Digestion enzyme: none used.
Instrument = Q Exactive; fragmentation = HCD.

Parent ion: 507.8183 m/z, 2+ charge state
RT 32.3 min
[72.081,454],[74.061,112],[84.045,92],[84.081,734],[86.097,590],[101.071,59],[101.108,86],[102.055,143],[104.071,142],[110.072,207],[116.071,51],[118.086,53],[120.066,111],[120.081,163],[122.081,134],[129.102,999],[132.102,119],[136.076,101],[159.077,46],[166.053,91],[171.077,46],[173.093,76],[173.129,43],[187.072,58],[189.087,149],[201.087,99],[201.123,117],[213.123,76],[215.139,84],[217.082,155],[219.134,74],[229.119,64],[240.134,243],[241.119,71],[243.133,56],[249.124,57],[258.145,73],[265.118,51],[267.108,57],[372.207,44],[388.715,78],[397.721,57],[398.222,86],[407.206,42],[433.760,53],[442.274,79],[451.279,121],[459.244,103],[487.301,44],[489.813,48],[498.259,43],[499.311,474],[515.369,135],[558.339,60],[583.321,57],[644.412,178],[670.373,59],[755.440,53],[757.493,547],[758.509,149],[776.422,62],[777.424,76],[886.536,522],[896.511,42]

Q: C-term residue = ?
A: Leucine or isoleucine [L/I].

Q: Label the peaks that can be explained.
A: y1 +L 132.102; y4 +VRK 515.369; y5 +E 644.412; y6 +L 757.493; y7 +E 886.536; b2 +KE 258.145; b6 755.440; b7^2+ +K 442.274; b2-H2O 240.134; b2-NH3 241.119; b7-NH3^2+ 433.760; a1 101.108; precursor-NH3^2+ 499.311; imm. V 72.081; imm. E-H2O 84.045; imm. K-NH3 84.081; imm. L/I 86.097; imm. E 102.055

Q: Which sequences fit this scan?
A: {"KELEVRKL": 0.99}